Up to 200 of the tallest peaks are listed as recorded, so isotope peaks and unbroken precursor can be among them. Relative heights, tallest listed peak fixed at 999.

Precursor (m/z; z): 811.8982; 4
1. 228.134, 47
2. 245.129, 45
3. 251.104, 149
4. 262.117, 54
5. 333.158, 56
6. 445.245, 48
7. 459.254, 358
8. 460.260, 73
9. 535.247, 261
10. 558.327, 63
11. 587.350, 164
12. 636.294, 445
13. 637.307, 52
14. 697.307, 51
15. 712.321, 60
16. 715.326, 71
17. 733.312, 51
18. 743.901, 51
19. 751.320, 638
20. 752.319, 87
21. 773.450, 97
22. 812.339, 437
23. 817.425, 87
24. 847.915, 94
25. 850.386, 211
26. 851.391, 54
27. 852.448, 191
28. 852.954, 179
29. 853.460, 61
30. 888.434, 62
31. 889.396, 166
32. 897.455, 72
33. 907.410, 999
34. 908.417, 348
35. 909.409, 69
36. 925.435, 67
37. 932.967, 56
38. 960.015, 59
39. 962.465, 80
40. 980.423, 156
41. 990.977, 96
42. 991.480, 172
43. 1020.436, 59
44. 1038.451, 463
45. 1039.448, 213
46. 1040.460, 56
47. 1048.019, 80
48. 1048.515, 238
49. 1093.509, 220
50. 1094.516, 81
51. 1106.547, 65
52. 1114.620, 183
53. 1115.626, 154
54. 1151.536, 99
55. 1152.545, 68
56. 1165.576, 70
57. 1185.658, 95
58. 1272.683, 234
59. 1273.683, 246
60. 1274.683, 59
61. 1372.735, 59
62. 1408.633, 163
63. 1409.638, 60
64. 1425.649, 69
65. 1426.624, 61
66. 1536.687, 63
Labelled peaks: 907.410 = y9 | 751.320 = y7 | 1038.451 = y10 | 636.294 = y6 | 908.417 = y9 isotope | 535.247 = y5 | 1093.509 = b11 | 1039.448 = y10 isotope | 850.386 = y8 | 991.480 = b19²⁺ isotope | 889.396 = y9-H2O | 1408.633 = b14 | 980.423 = b10 | 251.104 = a2 | 1151.536 = y11 | 990.977 = b19²⁺ | 752.319 = y7 isotope | 1094.516 = b11 isotope | 1152.545 = y11 isotope | 925.435 = b18-H2O²⁺ | 558.327 = internal PFSIL | 1409.638 = b14 isotope | 1020.436 = y10-H2O | 851.391 = y8 isotope | 733.312 = y7-H2O | 445.245 = internal PFSI | 245.129 = internal PF
Top candidate: DYGTGSGKDVIADEKPFSILLMGVDTGSSER
Confidence: high, 90%
Elemental formula: C139H222N36O51S
Calculated mass: 3243.5605 Da
Mass error: +1.0 ppm
Bonds covered: 11 of 30
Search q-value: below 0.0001
Protein match: Biofilm regulatory protein A (brpA, Q8DVR0)
Taxon: Streptococcus mutans
Measured neutral mass: 3243.564 Da
Order not fixed by the main ion series: D1-V10, A12-E14, K15-I19, G27-R31

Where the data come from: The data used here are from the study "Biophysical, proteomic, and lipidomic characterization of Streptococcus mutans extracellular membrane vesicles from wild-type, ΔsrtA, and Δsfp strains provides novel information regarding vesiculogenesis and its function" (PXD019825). Organism of origin: Streptococcus mutans serotype C. Proteins were cut into peptides with trypsin. MS/MS acquired on Q Exactive HF.